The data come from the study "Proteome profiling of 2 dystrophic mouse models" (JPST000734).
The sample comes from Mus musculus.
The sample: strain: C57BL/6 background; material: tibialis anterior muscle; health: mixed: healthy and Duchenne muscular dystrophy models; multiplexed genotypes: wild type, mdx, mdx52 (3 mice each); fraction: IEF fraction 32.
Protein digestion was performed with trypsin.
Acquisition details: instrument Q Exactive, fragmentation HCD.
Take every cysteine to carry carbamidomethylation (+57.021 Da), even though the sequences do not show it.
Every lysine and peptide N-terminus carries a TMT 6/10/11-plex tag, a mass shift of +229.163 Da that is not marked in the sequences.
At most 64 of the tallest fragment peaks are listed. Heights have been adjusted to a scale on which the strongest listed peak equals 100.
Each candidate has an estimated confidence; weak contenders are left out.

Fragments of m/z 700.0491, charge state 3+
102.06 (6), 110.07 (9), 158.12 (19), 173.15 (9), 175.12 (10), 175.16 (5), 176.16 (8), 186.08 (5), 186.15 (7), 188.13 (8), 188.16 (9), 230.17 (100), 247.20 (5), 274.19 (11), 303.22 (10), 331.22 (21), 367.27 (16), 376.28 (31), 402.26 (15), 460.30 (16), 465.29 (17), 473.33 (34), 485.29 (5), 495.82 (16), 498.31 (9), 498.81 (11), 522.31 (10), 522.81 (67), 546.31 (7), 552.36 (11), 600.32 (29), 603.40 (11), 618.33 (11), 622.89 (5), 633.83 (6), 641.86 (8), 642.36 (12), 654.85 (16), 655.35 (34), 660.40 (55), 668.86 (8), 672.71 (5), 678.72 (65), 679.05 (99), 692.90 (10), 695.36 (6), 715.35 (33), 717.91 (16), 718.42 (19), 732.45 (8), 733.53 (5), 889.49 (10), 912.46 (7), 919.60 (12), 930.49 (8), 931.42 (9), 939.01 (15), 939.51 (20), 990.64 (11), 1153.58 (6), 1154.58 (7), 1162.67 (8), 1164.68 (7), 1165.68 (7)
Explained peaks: tag ion = 230.17, p-CH4SO³⁺ iso1 = 679.05, p-CH4SO³⁺ = 678.72, y8²⁺ = 660.40, b5-CH4SO = 715.35, y1 = 376.28, b4-CH4SO = 600.32, b1 = 331.22, y9²⁺ iso1 = 718.42, y2²⁺ = 367.27, y4²⁺ = 460.30, y5²⁺ = 495.82, y9²⁺ = 717.91, b2 = 402.26, y4 = 919.60, y6²⁺ = 552.36, y5 = 990.64, a1 = 303.22, b7-CH4SO = 931.42, immonium E = 102.06, y2 = 733.53, b3-CH4SO = 485.29
Potential peptides:
- TAM[+15.9949]DN[+0.9840]SEIAGEKK [high]
Modifications: oxidation on M3 and deamidation on N5
Calculated monoisotopic mass: 2097.1232 Da
Matched intensity: 55%
Bond coverage: 9 of 12
From protein: MICOS complex subunit Mic60 (Immt, Q8CAQ8)
Location: 257-269
Measured neutral mass: 2097.125 Da
Order taken from the database: M3-D4, S6-E7, G10-E11